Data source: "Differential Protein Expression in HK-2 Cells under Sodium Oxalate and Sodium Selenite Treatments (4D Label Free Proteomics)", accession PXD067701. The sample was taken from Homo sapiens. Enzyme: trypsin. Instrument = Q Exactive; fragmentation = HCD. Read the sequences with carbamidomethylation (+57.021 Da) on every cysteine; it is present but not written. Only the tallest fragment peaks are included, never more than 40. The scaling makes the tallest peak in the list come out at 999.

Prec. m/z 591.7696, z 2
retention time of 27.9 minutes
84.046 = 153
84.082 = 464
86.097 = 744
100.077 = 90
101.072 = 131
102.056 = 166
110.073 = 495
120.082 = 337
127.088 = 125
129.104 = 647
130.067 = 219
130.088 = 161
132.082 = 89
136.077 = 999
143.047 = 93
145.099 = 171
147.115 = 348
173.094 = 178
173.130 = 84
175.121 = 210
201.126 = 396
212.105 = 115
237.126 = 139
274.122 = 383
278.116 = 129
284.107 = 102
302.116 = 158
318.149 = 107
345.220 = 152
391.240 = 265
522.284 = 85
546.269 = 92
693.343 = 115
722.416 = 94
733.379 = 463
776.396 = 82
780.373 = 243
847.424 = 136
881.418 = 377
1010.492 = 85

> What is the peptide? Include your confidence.
DWTSFNQER
Estimated confidence: 99%
Alternative assignments: n/a

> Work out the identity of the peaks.
ion	m/z
y1	175.121
y4	546.269
y5	693.343
y6	780.373
y7	881.418
b2	302.116
b2-H2O	284.107
a2	274.122
E-H2O immonium	84.046
Q immonium	101.072
E immonium	102.056
F immonium	120.082

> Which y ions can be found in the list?
y1, y4, y5, y6 and y7.